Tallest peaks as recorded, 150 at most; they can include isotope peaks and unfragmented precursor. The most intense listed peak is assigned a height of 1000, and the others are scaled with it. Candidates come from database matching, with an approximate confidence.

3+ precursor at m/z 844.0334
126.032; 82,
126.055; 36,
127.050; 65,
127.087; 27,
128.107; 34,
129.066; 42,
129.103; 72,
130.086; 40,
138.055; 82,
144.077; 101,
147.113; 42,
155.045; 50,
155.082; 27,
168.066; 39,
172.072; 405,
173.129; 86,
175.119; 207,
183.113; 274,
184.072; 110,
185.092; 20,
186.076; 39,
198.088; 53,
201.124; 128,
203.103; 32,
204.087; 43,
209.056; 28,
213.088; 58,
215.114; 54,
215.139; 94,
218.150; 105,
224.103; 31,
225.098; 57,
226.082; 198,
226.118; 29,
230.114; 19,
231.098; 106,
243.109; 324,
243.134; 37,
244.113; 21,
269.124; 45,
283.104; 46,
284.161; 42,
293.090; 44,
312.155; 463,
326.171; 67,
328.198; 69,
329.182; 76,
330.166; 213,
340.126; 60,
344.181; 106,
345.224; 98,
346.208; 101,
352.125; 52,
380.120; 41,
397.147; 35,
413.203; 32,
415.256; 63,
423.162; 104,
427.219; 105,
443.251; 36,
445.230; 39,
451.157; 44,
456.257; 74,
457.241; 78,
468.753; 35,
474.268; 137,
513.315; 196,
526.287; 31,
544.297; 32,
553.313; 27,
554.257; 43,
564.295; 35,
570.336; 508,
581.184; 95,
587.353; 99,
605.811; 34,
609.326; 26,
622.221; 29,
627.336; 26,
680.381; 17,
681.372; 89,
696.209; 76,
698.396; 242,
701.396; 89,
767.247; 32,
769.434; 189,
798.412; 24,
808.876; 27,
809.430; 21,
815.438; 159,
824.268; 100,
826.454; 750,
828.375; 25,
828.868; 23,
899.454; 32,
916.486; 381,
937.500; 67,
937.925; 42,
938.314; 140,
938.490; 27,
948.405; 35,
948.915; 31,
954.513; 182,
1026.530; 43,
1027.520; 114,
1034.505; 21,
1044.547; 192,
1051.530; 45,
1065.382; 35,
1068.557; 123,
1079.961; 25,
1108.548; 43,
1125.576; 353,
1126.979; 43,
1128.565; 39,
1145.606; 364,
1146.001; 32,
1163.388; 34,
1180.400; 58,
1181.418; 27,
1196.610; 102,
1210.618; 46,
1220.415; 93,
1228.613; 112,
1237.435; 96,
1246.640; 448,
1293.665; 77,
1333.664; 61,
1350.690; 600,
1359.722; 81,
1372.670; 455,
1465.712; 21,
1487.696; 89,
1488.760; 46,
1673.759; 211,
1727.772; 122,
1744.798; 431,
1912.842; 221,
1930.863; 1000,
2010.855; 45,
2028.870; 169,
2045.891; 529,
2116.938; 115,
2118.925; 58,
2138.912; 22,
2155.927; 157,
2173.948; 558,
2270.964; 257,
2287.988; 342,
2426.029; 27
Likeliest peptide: NGANGADGEAGEDGPAGNQGAQGPAGLR with a sodium ion in place of a proton (+21.982 Da); the site is not settled
Confidence in the match: fairly confident
Alternatives: none found
Peaks accounted for: 127.087 [GP-CO internal]; 129.066 [GA internal]; 144.077 [a2]; 155.045 [b2-NH3]; 155.082 [GP internal]; 172.072 [b2]; 175.119 [y1]; 215.114 [a3]; 225.098 [b3-H2O]; 226.082 [b3-NH3]; 226.118 [GPA internal]; 243.109 [b3]; 244.113 [b3 13C]; 328.198 [y3-NH3]; 340.126 [b4-NH3]; 345.224 [y3]; 397.147 [b5-NH3]; 513.315 [y5]; 553.313 [y6-NH3]; 570.336 [y6]; 681.372 [y7-NH3]; 698.396 [y7]; 769.434 [y8]; 808.876 [y17^2]; 809.430 [y9-NH3]; 826.454 [y9]; 828.375 [y18-H2O^2]; 954.513 [y10]; 1051.530 [y11-NH3]; 1065.382 [b12]; 1068.557 [y11]; 1108.548 [y12-NH3]; 1125.576 [y12]; 1163.388 [b13-NH3]; 1196.610 [y13]; 1220.415 [b14-NH3]; 1237.435 [b14]; 1293.665 [y14]; 1333.664 [y15-NH3]; 1350.690 [y15]; 1465.712 [y16]; 1673.759 [y18]; 1727.772 [y19-NH3]; 1744.798 [y19]; 1912.842 [y21-H2O]; 1930.863 [y21]; 2028.870 [y22-NH3]; 2045.891 [y22]; 2116.938 [y23]; 2155.927 [y24-H2O]; 2173.948 [y24]; 2270.964 [y25-NH3]; 2287.988 [y25]

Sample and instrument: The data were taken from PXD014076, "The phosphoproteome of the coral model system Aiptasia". This one is from Exaiptasia diaphana. Conditions of this sample: material: whole anemones; extract: TiO2 phosphopeptide enrichment after high pH fractionation. enzyme=trypsin. These are deconvoluted peaks, so an ion of higher charge, the precursor included, can appear at its 1+ m/z.